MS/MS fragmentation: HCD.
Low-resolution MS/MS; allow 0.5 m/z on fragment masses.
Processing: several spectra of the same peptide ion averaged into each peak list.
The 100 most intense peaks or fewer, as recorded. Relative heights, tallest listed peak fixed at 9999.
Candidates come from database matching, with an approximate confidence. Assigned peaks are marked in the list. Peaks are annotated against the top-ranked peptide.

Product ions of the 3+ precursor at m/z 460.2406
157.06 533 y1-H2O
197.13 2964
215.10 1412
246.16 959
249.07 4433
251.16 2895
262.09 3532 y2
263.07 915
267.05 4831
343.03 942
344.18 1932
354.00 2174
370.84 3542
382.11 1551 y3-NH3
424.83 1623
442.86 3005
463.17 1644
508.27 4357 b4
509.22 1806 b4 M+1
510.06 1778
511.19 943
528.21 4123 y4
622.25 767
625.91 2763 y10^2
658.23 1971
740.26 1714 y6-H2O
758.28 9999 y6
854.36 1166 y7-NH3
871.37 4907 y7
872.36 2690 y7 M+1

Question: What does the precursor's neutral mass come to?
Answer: The m/z less the proton mass (1.00728), all multiplied by 3, is 1377.700 Da.

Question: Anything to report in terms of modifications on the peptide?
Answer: No.

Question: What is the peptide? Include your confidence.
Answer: KLEHLTEEHSR [high]